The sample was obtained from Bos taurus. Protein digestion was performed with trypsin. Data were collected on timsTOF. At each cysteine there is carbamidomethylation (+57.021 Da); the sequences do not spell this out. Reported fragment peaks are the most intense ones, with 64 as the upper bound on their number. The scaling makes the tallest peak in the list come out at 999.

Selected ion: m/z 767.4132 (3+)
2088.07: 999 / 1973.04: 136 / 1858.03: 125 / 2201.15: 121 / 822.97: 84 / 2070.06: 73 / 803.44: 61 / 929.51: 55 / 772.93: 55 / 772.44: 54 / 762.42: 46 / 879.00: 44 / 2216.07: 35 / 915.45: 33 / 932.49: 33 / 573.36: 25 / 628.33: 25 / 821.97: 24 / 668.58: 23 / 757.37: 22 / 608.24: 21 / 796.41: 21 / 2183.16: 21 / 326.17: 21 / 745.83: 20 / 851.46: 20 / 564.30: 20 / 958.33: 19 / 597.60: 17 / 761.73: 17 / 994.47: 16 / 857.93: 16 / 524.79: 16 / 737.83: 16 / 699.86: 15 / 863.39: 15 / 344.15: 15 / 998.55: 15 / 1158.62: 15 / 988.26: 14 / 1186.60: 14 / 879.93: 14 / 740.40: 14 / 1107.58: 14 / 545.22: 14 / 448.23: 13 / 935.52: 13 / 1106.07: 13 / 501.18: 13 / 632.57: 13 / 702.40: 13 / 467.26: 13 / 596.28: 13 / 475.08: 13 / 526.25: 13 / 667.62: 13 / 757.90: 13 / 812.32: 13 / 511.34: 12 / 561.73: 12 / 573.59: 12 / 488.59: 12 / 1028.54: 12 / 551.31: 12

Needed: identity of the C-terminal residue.
Lysine (K)

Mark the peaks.
mz,ion
511.34,int(RLQL)
526.25,b5-H2O
564.30,b10++
573.36,y5
628.33,b11++
702.40,y6
740.40,b13-H2O++
757.37,b7
761.73,parent-NH3+++
772.44,y13++
803.44,y7
821.97,y14++
879.00,y15++
929.51,y16++
932.49,y8
1028.54,y9-NH3
1858.03,y16
1973.04,y17
2070.06,y18-H2O
2088.07,y18
2183.16,y19-H2O
2201.15,y19

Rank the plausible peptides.
VIDDTNVTRLQLETEIEALK (confidence 0.99)

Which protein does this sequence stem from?
KRT18 protein (KRT18, A6H7D3), residues 200 to 219.

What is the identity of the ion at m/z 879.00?
The m/z 879.00 peak is y15++, meaning the last 15 residues (NVTRLQLETEIEALK), charge 2+.

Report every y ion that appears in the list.
y5, y6, y7, y8, y13, y14, y15, y16, y17, y18 and y19.

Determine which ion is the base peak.
At m/z 2088.07: y18, corresponding to the last 18 residues (DDTNVTRLQLETEIEALK), charge 1+.